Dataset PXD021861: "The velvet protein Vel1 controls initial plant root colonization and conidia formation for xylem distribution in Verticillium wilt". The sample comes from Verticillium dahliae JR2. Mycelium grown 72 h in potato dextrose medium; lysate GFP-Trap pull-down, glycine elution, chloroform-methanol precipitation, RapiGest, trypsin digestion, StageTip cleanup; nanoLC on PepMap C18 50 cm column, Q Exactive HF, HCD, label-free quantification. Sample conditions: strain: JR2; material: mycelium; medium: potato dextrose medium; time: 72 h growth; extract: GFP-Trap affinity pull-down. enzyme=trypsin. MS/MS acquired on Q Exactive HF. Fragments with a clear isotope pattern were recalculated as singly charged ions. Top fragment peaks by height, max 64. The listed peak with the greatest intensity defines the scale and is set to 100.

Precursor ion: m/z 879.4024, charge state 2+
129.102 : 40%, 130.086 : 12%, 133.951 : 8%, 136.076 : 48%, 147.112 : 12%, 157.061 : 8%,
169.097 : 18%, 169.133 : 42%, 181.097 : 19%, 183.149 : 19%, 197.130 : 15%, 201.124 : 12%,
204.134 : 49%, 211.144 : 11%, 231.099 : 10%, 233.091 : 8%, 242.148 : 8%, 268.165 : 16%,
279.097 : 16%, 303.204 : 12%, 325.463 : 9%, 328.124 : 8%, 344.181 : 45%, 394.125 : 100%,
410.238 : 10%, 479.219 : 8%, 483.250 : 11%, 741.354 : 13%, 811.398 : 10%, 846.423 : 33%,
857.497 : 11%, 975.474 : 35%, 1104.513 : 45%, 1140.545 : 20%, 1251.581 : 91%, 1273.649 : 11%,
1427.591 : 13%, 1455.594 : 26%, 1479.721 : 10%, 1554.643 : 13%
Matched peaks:
| m/z | ion |
|---|---|
| 129.102 | y1-H2O |
| 130.086 | y1-NH3 |
| 136.076 | imm Y |
| 147.112 | y1 |
| 204.134 | y2 |
| 279.097 | b2 |
| 303.204 | y3 |
| 394.125 | b3 |
| 846.423 | y7 |
| 975.474 | y8 |
| 1104.513 | y9 |
| 1251.581 | y10 |
| 1427.591 | a11 |
| 1455.594 | b11 |
| 1554.643 | b12 |
First choice: YDDLFEEEREEVGK (confidence 90%)
Formula: C76H112N18O30; Intensity explained: 60%; Source protein: Cytochrome b-c1 complex subunit 7 (BJF96_g2633, A0A2J8DCP9); Residues the ladder does not order: Y1-D2, E8-E11